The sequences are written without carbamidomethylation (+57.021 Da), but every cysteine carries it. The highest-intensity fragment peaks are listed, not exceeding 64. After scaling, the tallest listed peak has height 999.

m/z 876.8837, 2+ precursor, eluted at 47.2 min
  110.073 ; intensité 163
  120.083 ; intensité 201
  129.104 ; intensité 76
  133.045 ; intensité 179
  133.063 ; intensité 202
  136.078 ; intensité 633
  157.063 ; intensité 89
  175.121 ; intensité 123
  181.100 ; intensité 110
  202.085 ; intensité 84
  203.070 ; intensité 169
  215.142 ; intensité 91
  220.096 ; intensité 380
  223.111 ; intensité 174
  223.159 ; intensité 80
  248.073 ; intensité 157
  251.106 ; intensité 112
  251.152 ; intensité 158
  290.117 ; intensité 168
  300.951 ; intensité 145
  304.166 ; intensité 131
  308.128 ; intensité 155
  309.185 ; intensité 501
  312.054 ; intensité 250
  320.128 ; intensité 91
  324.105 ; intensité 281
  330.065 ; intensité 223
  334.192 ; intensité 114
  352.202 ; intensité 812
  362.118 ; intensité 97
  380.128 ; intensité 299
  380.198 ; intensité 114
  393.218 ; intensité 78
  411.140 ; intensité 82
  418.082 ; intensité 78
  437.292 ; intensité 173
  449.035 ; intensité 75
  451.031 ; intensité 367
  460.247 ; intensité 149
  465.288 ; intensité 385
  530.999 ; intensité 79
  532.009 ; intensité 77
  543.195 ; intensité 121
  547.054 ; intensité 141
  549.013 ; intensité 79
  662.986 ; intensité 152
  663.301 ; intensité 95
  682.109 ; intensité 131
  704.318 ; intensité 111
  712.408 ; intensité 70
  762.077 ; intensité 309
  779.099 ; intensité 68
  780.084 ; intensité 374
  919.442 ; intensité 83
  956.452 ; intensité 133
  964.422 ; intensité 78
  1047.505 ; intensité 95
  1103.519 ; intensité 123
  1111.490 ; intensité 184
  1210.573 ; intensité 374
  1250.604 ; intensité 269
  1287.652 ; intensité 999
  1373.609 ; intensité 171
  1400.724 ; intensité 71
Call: YSGLEYNHFVYCSN (confident)
Calculated mass: 1751.7250 Da
Error: +15.9 ppm
Explained intensity: 31%
Cleavages seen: 8 of 13
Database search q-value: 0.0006
From protein: DUF871 domain-containing protein (RAK27_05845, A0AAW9JRN1)
Position in protein: 153-166
Taxon: Carnobacterium maltaromaticum
Observed mass: 1751.753 Da
Order not shown by the fragments: Y1-S2, L4-H8
Peak annotations: y1 133.063 | y2 220.096 | y3 380.128 | y4 543.195 | b2 251.106 | b3 308.128 | b8 964.422 | b9 1111.490 | b10 1210.573 | y2-H2O 202.085 | y2-NH3 203.070 | y3-H2O 362.118 | b3-H2O 290.117 | a2 223.111 | internal YCS 411.140 | H immonium 110.073 | F immonium 120.083 | C(cam) immonium 133.045 | Y immonium 136.078

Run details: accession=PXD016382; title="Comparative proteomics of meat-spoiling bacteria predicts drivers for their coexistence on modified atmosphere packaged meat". Recorded for this sample: material: bacterial cells; medium: meat simulation medium; time: exponential growth phase. Enzymatic digestion was performed using trypsin. MS2 spectra: HCD, acquired on Q Exactive HF-X.